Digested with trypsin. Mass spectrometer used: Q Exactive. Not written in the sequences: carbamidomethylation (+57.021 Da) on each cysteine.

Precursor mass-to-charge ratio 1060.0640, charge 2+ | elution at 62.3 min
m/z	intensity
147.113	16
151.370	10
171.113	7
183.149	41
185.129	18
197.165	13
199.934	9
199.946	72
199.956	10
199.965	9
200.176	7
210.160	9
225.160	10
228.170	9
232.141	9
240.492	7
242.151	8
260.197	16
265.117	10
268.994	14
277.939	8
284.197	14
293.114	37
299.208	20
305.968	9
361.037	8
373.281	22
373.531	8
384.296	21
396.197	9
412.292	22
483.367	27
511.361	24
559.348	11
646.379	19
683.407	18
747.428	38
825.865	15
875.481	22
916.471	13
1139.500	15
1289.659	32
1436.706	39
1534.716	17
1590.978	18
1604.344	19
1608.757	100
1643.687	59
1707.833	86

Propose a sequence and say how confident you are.
KVALVGDFNNWQTSADLLK 99%

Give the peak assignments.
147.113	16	y1
151.370	10	?
171.113	7	internal VA
183.149	41	?
185.129	18	internal AL
197.165	13	?
199.934	9	?
199.946	72	?
199.956	10	?
199.965	9	?
200.176	7	a2
210.160	9	b2-H2O
225.160	10	?
228.170	9	b2
232.141	9	?
240.492	7	?
242.151	8	?
260.197	16	y2
265.117	10	?
268.994	14	?
277.939	8	?
284.197	14	internal VAL
293.114	37	?
299.208	20	b3
305.968	9	?
361.037	8	?
373.281	22	y3
373.531	8	?
384.296	21	a4
396.197	9	?
412.292	22	b4
483.367	27	a5
511.361	24	b5
559.348	11	y5
646.379	19	y6
683.407	18	b7
747.428	38	y7
825.865	15	?
875.481	22	y8
916.471	13	?
1139.500	15	?
1289.659	32	y11
1436.706	39	y12
1534.716	17	y13-NH3
1590.978	18	?
1604.344	19	?
1608.757	100	y14
1643.687	59	?
1707.833	86	y15

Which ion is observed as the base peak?
That's y14 at m/z 1608.757, in other words the last 14 residues (GDFNNWQTSADLLK), charge 1+.

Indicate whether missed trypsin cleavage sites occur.
Yes, 1; the enzyme did not cut after K1.

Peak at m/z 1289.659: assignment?
You are looking at y11 at m/z 1289.659, which corresponds to the last 11 residues (NNWQTSADLLK), charge 1+.

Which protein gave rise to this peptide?
Glycoside hydrolase (FUT82_05255, A0A0B7GQ98, Treponema phagedenis), residues 30 to 48.